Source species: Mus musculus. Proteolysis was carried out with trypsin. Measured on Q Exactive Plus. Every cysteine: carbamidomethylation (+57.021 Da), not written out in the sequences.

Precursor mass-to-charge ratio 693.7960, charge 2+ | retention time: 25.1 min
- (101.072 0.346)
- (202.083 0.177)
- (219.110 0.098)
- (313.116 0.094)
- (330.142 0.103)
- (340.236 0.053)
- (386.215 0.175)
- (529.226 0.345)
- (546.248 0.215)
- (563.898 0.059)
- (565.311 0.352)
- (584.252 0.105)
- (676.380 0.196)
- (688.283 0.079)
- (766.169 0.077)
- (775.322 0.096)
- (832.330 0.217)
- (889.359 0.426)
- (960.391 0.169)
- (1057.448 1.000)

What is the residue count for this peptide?
A total of 15 residues.

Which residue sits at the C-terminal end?
Arginine (R)

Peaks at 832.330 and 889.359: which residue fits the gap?
Gap: 57.029 | Match: glycine (G) | Residue mass: 57.021

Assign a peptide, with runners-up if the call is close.
  SNQPAGGGGDCPGGR - 99%

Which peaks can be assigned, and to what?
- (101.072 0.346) immonium Q
- (202.083 0.177) b2
- (219.110 0.098) n/a
- (313.116 0.094) b3-17
- (330.142 0.103) b3
- (340.236 0.053) n/a
- (386.215 0.175) y4
- (529.226 0.345) y12^2
- (546.248 0.215) y5
- (563.898 0.059) n/a
- (565.311 0.352) n/a
- (584.252 0.105) y13-18^2
- (676.380 0.196) n/a
- (688.283 0.079) n/a
- (766.169 0.077) n/a
- (775.322 0.096) y8
- (832.330 0.217) y9
- (889.359 0.426) y10
- (960.391 0.169) y11
- (1057.448 1.000) y12

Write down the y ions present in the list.
y4, y5, y8, y9, y10, y11 and y12.

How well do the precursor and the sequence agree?
Theoretical m/z 693.7944; mass error +2.3 ppm.

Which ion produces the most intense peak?
m/z: 1057.448 | Ion: y12 | Description: the last 12 residues (PAGGGGDCPGGR), charge 1+